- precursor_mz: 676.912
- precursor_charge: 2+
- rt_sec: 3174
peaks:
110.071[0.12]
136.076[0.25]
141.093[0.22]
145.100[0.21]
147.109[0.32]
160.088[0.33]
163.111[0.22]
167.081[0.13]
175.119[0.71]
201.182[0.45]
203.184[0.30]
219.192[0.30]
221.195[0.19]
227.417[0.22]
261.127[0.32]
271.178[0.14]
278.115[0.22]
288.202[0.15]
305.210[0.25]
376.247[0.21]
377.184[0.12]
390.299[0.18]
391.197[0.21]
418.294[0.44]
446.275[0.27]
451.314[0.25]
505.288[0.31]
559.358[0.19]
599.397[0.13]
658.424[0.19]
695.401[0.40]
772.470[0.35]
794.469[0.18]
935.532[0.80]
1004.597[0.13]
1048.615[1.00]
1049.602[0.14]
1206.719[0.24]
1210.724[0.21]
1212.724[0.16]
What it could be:
1. [+304.2054]-IYNVIGTLR | tentative, 50%
2. [+304.2054]-IYNVIGTIR | tentative, 50%
The I/L forms fit the peaks equally well.
Neutral mass: 1351.809 Da
Assignments for the leading candidate: 136.076 (Y immonium) | 175.119 (y1) | 271.178 (y2-NH3) | 278.115 (internal YN) | 288.202 (y2) | 377.184 (internal YNV) | 390.299 (a1) | 418.294 (b1) | 446.275 (y4) | 559.358 (y5) | 658.424 (y6) | 695.401 (b3) | 772.470 (y7) | 794.469 (b4) | 935.532 (y8) | 1048.615 (b7-NH3)

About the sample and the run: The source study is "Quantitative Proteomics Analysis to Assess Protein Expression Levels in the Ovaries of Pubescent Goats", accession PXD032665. Sample from Capra hircus. The sample: strain: Anhui white goat; material: ovary; itraq mix: prepubertal and pubertal ovaries. Proteins were proteolysed with trypsin. Run on Q Exactive HF.